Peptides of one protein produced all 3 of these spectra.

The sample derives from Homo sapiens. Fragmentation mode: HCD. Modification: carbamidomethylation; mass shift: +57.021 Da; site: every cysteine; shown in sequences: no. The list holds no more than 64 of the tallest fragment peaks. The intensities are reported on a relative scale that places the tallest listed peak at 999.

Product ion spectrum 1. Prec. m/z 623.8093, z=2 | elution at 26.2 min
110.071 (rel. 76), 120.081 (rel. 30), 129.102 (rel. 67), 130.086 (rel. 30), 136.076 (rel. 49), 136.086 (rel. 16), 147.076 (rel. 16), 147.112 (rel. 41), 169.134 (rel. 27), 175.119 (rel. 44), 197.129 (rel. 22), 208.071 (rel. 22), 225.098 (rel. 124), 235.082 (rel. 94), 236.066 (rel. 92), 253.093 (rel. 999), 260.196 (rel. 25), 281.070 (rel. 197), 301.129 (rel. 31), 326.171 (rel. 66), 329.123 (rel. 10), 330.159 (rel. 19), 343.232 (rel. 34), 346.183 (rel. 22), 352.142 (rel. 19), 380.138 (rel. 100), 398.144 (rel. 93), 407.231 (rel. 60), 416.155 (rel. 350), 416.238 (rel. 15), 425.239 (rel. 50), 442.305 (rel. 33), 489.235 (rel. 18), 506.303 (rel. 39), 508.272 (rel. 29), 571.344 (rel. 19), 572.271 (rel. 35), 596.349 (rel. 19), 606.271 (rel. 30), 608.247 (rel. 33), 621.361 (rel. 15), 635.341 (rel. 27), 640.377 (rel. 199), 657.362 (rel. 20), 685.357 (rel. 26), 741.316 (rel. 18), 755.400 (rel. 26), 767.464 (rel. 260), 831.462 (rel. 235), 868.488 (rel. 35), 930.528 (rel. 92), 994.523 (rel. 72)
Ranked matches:
* DHYPVEVM[+15.9949]LK | 0.99
Ion assignments:
110.071 imm H
129.102 y1-H2O
130.086 y1-NH3
136.076 imm Y
147.112 y1
169.134 internal PV-CO
197.129 internal PV
225.098 a2
235.082 b2-H2O
253.093 b2
260.196 y2
301.129 internal HY
326.171 internal PVE
343.232 y3-CH4SO
398.144 b3-H2O
407.231 y3
416.155 b3
416.238 y7++
425.239 internal PVEV
489.235 internal YPVE
506.303 y4
571.344 y5-CH4SO
572.271 internal PVEVM[+15.9949]
635.341 y5
685.357 internal PVEVM[+15.9949]L
741.316 b6
767.464 y7-CH4SO
831.462 y7
930.528 y8-CH4SO
994.523 y8

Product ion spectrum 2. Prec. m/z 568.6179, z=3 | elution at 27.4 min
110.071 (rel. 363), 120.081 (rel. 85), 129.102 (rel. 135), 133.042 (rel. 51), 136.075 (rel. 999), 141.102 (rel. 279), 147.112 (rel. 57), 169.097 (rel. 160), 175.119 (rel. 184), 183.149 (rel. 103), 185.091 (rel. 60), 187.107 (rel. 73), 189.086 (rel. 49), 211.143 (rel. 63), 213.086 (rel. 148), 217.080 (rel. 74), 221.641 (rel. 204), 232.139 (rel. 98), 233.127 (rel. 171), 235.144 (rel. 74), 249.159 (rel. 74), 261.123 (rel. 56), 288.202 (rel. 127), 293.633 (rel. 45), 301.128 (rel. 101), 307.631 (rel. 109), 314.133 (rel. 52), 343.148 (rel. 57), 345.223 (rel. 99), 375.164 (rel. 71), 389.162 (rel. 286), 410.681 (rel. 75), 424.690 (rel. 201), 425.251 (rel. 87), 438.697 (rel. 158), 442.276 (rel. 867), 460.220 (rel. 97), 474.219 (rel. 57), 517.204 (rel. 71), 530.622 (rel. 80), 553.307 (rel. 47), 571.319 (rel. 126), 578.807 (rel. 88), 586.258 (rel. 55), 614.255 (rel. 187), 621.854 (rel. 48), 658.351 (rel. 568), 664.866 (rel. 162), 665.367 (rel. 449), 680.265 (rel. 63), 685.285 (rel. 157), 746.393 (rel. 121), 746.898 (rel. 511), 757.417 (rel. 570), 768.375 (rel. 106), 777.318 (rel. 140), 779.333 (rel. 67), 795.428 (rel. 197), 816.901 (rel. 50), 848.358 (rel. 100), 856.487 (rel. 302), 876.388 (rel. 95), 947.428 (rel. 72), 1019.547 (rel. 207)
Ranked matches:
* APDTYHYVVSEPLGR | 0.99
Ion assignments:
110.071 imm H
136.075 imm Y
141.102 a2
169.097 b2
175.119 y1
183.149 internal PL-CO
185.091 internal PD-CO
187.107 internal VS
189.086 internal DT-CO
211.143 internal PL
213.086 internal PD
217.080 internal DT
221.641 y4++
232.139 y2
301.128 internal YH
314.133 internal PDT
343.148 b6++
345.223 y3
425.251 y4-NH3
442.276 y4
474.219 b8++
517.204 internal DTYH
553.307 y5-H2O
571.319 y5
578.807 y10++
614.255 internal PDTYH
658.351 y6
685.285 b6
757.417 y7
768.375 y13++
777.318 internal PDTYHY
816.901 y14++
848.358 b7
856.487 y8
947.428 b8
1019.547 y9

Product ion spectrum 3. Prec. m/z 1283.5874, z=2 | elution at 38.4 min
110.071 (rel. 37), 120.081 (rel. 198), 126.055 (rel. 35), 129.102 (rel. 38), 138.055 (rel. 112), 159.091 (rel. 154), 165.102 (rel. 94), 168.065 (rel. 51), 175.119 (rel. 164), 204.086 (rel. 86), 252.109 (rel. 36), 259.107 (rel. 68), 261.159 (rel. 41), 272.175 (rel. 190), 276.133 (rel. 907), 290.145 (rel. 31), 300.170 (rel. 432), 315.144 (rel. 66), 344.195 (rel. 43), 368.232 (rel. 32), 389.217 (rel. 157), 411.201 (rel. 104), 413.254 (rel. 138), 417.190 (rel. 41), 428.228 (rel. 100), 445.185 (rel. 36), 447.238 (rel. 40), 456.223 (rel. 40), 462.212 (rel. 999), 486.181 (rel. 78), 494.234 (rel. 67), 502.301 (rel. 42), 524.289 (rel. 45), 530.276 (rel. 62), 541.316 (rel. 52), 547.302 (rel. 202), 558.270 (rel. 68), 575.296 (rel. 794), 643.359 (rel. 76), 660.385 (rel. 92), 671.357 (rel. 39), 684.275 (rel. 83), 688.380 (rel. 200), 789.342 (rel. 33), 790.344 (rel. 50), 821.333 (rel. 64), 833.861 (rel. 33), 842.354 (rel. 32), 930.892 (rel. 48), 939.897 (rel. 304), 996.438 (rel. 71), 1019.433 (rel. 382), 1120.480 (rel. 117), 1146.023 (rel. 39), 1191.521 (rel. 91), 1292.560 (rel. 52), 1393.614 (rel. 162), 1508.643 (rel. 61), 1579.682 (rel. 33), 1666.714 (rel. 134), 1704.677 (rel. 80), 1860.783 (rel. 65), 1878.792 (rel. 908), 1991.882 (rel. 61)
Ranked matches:
* FQWLIPDSADTTATPTHCAYDR | 0.99
Ion assignments:
110.071 imm H
120.081 imm F
159.091 imm W
175.119 y1
259.107 b2-NH3
272.175 internal WL-CO
276.133 b2
290.145 y2
300.170 internal WL
315.144 internal QW
413.254 internal WLI
428.228 internal QWL
445.185 b3-NH3
462.212 b3
486.181 internal PDSAD
541.316 internal QWLI
547.302 a4
558.270 b4-NH3
575.296 b4
660.385 a5
671.357 b5-NH3
684.275 y5
688.380 b5
790.344 y14++
821.333 y6
833.861 y15++
930.892 y17-H2O++
939.897 y17++
996.438 y18++
1019.433 y8
1120.480 y9
1146.023 y20++
1191.521 y10
1292.560 y11
1393.614 y12
1508.643 y13
1579.682 y14
1666.714 y15
1860.783 y17-H2O
1878.792 y17
1991.882 y18

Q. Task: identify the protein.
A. Deoxyribonuclease-1 (DNASE1, P24855).

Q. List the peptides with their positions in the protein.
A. APDTYHYVVSEPLGR (81-95), FQWLIPDSADTTATPTHCAYDR (214-235), DHYPVEVMLK (273-282).

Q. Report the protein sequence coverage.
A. 47 of 282 amino acid residues (17%).